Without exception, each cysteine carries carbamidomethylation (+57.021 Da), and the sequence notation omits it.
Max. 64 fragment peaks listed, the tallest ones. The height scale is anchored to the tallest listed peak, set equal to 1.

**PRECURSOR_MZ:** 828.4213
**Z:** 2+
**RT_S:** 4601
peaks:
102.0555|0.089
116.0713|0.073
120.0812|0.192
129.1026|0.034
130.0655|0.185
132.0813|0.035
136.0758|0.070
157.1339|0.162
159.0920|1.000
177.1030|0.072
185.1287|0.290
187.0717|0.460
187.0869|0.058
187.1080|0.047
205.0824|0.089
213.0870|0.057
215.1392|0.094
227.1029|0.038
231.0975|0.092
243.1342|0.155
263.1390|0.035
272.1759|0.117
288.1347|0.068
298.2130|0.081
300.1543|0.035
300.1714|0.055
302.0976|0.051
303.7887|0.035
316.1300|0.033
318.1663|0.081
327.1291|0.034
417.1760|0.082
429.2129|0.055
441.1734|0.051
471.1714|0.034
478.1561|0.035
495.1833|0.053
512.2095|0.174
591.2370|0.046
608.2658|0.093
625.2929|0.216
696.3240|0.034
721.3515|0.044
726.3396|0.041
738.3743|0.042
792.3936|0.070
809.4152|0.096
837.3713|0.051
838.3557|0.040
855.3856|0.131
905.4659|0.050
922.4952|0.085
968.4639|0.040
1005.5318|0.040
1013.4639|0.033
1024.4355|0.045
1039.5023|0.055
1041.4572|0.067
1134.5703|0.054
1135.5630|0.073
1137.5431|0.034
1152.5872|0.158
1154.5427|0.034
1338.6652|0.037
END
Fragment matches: 205.08 is y2, 318.17 is y3, 185.13 is b2, 298.21 is b3, 738.37 is b7, 809.42 is b8, 922.50 is b9, 1152.59 is b11, 1338.67 is b12, 187.07 is y2-H2O, 300.15 is y3-H2O, 721.35 is b7-NH3, 792.39 is b8-NH3, 905.47 is b9-NH3, 1005.53 is b10-H2O, 1134.57 is b11-H2O, 1135.56 is b11-NH3, 157.13 is a2, 213.09 is int PD, 215.14 is int IT, 231.10 is int TE, 243.13 is int IE, 272.18 is int WI-CO, 288.13 is int EW-CO, 300.17 is int WI, 316.13 is int EW, 327.13 is int PDN, 417.18 is int TEW, 429.21 is int EWI, 441.17 is int PDNN, 512.21 is int PDNNA, 625.29 is int PDNNAI, 102.06 is E immonium, 159.09 is W immonium
Candidates:
* AILPDNNAITEWIEG: 99%
Modifications: none | Calculated mass: 1654.8203 Da | Error: +4.7 ppm | Bonds covered: 8 of 14 | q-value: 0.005 | From protein: Uncharacterized protein LOC116292207 (LOC116292207, A0A6P8HHL5) | Residues: 264-278 | Termini: one end was not made by the enzyme | Order taken from the database: A1-I2, P4-N7, T10-E11, E14-G15

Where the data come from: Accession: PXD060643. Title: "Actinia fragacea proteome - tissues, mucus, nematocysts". In terms of species, the sample is from Actinia fragacea. Digestion of the proteins employed trypsin. Measured on Q Exactive HF (HCD).